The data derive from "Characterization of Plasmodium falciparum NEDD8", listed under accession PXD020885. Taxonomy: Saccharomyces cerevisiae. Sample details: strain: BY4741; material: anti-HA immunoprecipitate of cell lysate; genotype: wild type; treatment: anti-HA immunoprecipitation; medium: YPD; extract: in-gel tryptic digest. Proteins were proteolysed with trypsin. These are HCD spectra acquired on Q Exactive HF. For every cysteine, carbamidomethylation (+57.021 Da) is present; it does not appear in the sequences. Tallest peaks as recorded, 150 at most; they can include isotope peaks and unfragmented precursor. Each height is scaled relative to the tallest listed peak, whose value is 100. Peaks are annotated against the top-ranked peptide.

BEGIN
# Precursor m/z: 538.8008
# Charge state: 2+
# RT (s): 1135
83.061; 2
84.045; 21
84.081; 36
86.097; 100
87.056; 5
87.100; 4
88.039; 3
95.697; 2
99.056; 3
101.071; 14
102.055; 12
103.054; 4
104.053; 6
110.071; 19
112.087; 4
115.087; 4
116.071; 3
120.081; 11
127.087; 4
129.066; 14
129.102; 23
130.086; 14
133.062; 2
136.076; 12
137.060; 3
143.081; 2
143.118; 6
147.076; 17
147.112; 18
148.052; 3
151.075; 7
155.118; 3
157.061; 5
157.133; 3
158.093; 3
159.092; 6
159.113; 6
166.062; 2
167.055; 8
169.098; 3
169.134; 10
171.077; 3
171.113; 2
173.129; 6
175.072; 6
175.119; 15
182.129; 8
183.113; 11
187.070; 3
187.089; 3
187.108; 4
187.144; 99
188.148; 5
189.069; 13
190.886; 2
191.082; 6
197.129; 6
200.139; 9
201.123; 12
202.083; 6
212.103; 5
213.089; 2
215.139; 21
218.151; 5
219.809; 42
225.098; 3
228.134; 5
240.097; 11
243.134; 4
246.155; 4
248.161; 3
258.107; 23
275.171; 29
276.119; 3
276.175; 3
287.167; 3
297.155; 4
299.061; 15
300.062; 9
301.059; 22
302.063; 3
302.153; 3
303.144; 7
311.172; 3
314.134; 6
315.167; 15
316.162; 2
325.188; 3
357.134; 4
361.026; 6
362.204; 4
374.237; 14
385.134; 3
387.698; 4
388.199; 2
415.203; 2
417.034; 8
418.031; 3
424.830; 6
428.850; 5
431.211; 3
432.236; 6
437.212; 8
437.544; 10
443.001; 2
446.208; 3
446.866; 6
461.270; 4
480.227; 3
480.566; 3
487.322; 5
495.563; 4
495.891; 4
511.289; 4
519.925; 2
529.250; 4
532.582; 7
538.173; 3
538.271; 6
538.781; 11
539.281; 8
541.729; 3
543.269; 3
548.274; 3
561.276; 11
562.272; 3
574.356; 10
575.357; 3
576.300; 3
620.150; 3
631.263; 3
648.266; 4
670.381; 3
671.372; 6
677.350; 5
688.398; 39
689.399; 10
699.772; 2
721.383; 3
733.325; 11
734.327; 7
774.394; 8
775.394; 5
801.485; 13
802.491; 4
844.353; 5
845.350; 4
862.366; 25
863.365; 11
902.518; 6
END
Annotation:
147.112,y1 +K
218.151,y2 +A
275.171,y3 +G
374.237,y4 +V
487.322,y5 +L
574.356,y6 +S
688.398,y7 +N
801.485,y8 +I
902.518,y9 +T
175.072,b2 +SS
276.119,b3 +T
129.102,y1-H2O
130.086,y1-NH3
200.139,y2-H2O
201.123,y2-NH3
670.381,y7-H2O
671.372,y7-NH3
157.061,b2-H2O
258.107,b3-H2O
147.076,a2
228.134,internal VGA
297.155,internal INS-H2O
315.167,internal INS
84.081,imm(K-NH3)
86.097,imm(L/I)
87.056,imm(N)
87.100,imm(L/I) iso1
276.175,y3 iso1
575.357,y6 iso1
689.399,y7 iso1
802.491,y8 iso1
Interpretation: SSTINSLVGAK (prob. 99%)
PTMs: none
Chemical formula: C45H81N13O17
Mass error: -0.3 ppm
Taxon: Saccharomyces cerevisiae
Observed mass: 1075.587 Da
Stretches of unproven order: none